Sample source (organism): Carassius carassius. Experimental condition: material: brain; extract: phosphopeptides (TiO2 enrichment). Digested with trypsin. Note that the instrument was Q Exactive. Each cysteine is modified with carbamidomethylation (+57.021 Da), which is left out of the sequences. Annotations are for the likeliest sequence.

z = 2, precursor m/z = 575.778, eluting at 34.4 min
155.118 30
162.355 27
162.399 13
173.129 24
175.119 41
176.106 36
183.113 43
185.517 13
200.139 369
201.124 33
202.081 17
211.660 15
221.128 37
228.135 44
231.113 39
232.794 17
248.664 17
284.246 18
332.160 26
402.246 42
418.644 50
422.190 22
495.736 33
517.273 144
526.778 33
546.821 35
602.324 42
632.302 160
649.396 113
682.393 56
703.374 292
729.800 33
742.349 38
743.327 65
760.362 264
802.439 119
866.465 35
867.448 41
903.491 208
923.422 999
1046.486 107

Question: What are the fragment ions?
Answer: y1 at 175.119, y3 at 402.246, y4 at 517.273, y5 at 632.302, y6 at 760.362, y7 at 923.422, b2 at 228.135, y6-18 at 742.349, y6-17 at 743.327, a2 at 200.139

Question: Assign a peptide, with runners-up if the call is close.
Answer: NIYQDDINR (prob. 99%)

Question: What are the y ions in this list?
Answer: y1, y3, y4, y5, y6 and y7.

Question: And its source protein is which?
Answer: Ubiquitin carboxyl-terminal hydrolase 8 (LOC113061331, A0A6P6LQV9, Carassius auratus), residues 721 to 729; the same sequence is also encoded elsewhere (other genes: 2).

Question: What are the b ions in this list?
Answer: b2.

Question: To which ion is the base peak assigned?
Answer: m/z 923.422 is assigned as y7, that is, the last 7 residues (YQDDINR), charge 1+.